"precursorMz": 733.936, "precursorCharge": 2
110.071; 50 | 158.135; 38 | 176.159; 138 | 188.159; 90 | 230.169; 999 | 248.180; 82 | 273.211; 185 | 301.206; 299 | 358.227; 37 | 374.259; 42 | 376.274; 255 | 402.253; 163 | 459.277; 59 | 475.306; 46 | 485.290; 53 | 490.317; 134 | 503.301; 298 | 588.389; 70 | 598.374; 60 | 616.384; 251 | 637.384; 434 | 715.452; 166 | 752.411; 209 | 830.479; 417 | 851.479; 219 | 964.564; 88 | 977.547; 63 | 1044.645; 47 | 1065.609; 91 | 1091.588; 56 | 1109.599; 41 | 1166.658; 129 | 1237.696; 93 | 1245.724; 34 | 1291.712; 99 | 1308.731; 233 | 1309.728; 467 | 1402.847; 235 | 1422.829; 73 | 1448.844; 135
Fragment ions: 230.17 whole tag, 273.21 a1, 301.21 b1, 374.26 a2, 376.27 y1, 402.25 b2, 475.31 a3, 485.29 b3-H2O, 490.32 y2, 503.30 b3, 588.39 a4, 598.37 b4-H2O, 616.38 b4, 637.38 y3, 715.45 b5, 752.41 y4, 830.48 b6, 851.48 y5, 964.56 y6, 977.55 b7, 1065.61 y7, 1091.59 b8, 1166.66 y8
Hits:
1. (tmt)-ATTIVDFNK(tmt) (0.99)
Mods: a TMT 6/10/11-plex tag on the N-terminus and a TMT 6/10/11-plex tag on K9; Theoretical neutral mass: 1465.8546 Da; Share of listed intensity explained: 71%; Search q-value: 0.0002; Species: Nematostella vectensis; Order taken from the database: none

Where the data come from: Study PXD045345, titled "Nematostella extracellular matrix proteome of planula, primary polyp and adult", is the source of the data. The sample is from Nematostella vectensis. Recorded for this sample: material: decellularized mesoglea (extracellular matrix). Cleaved with trypsin. MS instrument: Q Exactive.